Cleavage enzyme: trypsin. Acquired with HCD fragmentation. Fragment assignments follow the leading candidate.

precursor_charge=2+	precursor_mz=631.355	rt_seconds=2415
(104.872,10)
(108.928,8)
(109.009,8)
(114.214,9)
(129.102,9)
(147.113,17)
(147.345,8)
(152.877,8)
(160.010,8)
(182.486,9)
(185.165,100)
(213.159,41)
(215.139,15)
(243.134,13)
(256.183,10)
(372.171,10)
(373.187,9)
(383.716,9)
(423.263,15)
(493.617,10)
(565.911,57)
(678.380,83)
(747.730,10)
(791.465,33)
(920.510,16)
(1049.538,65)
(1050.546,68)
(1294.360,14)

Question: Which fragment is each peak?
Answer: 147.113 y1 +K; 423.263 y3 +YI; 678.380 y6 +GPT; 791.465 y7 +L; 920.510 y8 +E; 1049.538 y9 +E; 213.159 b2 +VL; 129.102 y1-H2O; 185.165 a2; 215.139 internal-LE-CO; 243.134 internal-LE; 1050.546 y9 iso1

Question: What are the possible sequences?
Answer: VLEELGPTYIK (0.99)

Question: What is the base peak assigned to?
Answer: Ion: a2. m/z: 185.165. Corresponds to the first 2 residues (VL), charge 1+, minus CO.

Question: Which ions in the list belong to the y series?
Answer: y1, y3, y6, y7, y8 and y9.

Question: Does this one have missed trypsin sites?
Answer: No, none.

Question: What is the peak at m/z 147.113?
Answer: Ion y1 is the peak at m/z 147.113: the last residue (K), charge 1+.